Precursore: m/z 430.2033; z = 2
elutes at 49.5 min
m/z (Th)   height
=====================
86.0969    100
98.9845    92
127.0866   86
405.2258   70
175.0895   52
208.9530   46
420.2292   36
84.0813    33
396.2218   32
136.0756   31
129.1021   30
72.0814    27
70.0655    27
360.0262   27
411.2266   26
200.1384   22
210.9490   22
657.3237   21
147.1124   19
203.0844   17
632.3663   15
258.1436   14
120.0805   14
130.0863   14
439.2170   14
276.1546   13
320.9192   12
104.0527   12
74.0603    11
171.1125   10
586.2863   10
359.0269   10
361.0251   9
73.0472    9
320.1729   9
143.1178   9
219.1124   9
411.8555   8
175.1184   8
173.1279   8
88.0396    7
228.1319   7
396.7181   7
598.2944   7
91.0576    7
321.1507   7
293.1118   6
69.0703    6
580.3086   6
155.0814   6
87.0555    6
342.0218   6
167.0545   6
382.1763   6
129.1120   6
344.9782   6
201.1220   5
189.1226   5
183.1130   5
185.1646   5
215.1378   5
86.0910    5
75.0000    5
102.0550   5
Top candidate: AMAFYEK (prob. 0.99)
Elemental formula: C40H58N8O11S | Precursor error: -2.9 ppm | Explained intensity: 26% | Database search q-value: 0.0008 | From protein: Tetratricopeptide repeat family protein (BATR1942_11470, A0ABM5LZ60) | Position in protein: 53-59 | Precursor neutral mass: 858.392 Da
Ions assigned:
ion	m/z
y1	147.1124
y2	276.1546
y3	439.2170
y4	586.2863
y5	657.3237
b2	203.0844
y1-H2O	129.1021
y1-NH3	130.0863
y2-H2O	258.1436
a2	175.0895
imm K-NH3	84.0813
imm E	102.0550
imm M	104.0527
imm F	120.0805
imm Y	136.0756

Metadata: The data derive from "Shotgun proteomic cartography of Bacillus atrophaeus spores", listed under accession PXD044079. The sample comes from Bacillus atrophaeus ATCC 9372. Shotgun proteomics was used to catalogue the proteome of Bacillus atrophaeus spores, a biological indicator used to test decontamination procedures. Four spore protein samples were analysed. enzyme=trypsin. The instrument used was Q Exactive HF.